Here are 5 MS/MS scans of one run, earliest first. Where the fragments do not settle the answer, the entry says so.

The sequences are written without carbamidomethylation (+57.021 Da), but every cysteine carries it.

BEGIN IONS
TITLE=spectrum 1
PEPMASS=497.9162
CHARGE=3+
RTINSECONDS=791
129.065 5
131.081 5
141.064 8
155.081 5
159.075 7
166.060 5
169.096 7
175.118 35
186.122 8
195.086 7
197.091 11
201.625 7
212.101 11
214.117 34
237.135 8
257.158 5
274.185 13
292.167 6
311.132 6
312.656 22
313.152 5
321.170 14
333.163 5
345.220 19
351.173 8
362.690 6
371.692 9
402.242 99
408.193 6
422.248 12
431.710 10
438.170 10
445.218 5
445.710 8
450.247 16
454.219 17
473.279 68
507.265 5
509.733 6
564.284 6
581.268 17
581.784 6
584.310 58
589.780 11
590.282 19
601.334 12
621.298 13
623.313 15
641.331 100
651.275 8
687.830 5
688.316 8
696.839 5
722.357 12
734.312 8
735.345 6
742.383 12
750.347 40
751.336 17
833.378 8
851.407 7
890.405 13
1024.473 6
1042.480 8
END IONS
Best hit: VNVHGGGETGQ[Ammonia-loss]AGAVR [0.70]; else something else [0.30]
Assigned peaks: 175.12 (y1), 274.19 (y2), 345.22 (y3), 402.24 (y4), 201.63 (y4^2+), 473.28 (y5), 584.31 (y6), 641.33 (y7), 321.17 (y7^2+), 742.38 (y8), 371.69 (y8^2+), 1042.48 (y12), 214.12 (b2), 450.25 (b4), 507.27 (b5), 564.28 (b6), 621.30 (b7), 750.35 (b8), 257.16 (y2-NH3), 312.66 (y7-NH3^2+), 362.69 (y8-H2O^2+), 1024.47 (y12-H2O), 581.27 (y13-H2O^2+), 687.83 (y15-H2O^2+), 688.32 (y15-NH3^2+), 197.09 (b2-NH3), 833.38 (b9-H2O), 890.41 (b10-H2O), 445.71 (b10-H2O^2+), 186.12 (a2), 422.25 (a4), 129.07 (int AG), 131.08 (int TG-CO), 141.06 (int TG-H2O), 159.08 (int TG), 195.09 (int HG), 237.14 (int VH), 311.13 (int Q[Ammonia-loss]AGA), 351.17 (int NVH), 408.19 (int NVHG)

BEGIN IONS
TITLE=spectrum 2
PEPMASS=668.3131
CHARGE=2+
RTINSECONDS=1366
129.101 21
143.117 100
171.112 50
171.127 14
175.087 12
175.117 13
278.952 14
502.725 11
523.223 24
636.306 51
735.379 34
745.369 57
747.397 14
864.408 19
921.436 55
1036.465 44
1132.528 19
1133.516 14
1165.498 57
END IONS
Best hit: not identified

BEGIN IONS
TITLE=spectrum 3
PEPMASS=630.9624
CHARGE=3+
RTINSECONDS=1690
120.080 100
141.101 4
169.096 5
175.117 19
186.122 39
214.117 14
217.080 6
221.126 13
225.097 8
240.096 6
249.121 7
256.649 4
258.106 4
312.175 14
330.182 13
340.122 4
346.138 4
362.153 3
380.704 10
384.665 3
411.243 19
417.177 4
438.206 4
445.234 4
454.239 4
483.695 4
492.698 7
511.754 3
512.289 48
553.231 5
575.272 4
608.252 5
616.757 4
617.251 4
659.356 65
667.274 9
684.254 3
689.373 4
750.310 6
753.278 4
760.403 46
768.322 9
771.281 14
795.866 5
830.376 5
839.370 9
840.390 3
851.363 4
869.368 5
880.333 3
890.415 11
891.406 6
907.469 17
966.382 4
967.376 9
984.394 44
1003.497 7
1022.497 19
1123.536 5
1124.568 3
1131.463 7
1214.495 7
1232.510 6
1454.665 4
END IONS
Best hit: NVSHDNTTDFTFTVHR [0.99]
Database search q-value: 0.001
Assigned peaks: 175.12 (y1), 312.18 (y2), 411.24 (y3), 512.29 (y4), 256.65 (y4^2+), 659.36 (y5), 330.18 (y5^2+), 760.40 (y6), 380.70 (y6^2+), 907.47 (y7), 454.24 (y7^2+), 1022.50 (y8), 511.75 (y8^2+), 1123.54 (y9), 795.87 (y13^2+), 839.37 (y14^2+), 214.12 (b2), 438.21 (b4), 553.23 (b5), 667.27 (b6), 768.32 (b7), 384.67 (b7^2+), 869.37 (b8), 984.39 (b9), 492.70 (b9^2+), 1131.46 (b10), 1232.51 (b11), 616.76 (b11^2+), 445.23 (y7-H2O^2+), 830.38 (y14-H2O^2+), 750.31 (b7-H2O), 851.36 (b8-H2O), 966.38 (b9-H2O), 967.38 (b9-NH3), 483.70 (b9-H2O^2+), 1214.50 (b11-H2O), 186.12 (a2), 217.08 (int TD), 221.13 (int FT-CO), 225.10 (int SH), 249.12 (int FT), 340.12 (int SHD), 120.08 (immonium F)

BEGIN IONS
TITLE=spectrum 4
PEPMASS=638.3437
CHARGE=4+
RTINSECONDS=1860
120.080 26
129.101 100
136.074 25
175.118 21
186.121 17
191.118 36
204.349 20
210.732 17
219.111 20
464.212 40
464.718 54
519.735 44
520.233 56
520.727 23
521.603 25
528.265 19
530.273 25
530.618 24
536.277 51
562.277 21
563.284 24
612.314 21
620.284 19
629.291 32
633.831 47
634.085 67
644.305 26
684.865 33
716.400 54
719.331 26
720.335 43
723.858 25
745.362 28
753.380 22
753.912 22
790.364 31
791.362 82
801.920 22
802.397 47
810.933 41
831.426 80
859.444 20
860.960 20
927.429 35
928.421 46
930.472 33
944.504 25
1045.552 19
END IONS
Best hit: FRNPETGKPELVHTLN[Deamidated]GSGLAVGR [0.90]
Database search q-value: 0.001
Assigned peaks: 175.12 (y1), 716.40 (y8), 831.43 (y9), 944.50 (y10), 1045.55 (y11), 810.93 (y16^2+), 644.31 (b5), 745.36 (b6), 930.47 (b8), 684.87 (b12^2+), 753.38 (b13^2+), 536.28 (b14^3+), 612.31 (b16^3+), 801.92 (y16-H2O^2+), 633.83 (precursor-H2O^4+), 634.09 (precursor-NH3^4+), 186.12 (int GK), 120.08 (immonium F)

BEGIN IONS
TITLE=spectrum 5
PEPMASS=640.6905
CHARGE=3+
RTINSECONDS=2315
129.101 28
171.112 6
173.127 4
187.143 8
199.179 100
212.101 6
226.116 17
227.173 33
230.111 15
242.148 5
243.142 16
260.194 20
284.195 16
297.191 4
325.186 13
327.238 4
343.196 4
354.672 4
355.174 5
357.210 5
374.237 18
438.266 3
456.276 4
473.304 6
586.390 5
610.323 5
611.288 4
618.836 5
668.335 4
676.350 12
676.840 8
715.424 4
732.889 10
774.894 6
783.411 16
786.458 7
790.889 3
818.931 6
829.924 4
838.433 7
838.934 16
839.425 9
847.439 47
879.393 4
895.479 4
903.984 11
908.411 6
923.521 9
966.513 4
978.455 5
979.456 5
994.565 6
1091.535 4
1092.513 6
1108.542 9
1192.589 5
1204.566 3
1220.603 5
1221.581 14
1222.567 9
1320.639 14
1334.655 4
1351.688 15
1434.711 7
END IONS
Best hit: ILGATIDQNAHAELVNKL [0.99]
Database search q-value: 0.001
Assigned peaks: 260.19 (y2), 374.24 (y3), 473.30 (y4), 586.39 (y5), 715.42 (y6), 786.46 (y7), 923.52 (y8), 994.57 (y9), 618.84 (y11^2+), 1351.69 (y12), 676.35 (y12^2+), 732.89 (y13^2+), 783.41 (y14^2+), 818.93 (y15^2+), 847.44 (y16^2+), 903.98 (y17^2+), 227.17 (b2), 284.20 (b3), 456.28 (b5), 1334.66 (b13), 357.21 (y3-NH3), 610.32 (y11-NH3^2+), 774.89 (y14-NH3^2+), 838.43 (y16-H2O^2+), 838.93 (y16-NH3^2+), 895.48 (y17-NH3^2+), 438.27 (b5-H2O), 199.18 (a2), 171.11 (int LG), 212.10 (int GAT-H2O), 230.11 (int GAT), 242.15 (int LGA), 243.14 (int NK), 343.20 (int LGAT)

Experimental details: The digest was prepared with trypsin. Data were collected with HCD fragmentation on Orbitrap Exploris 480.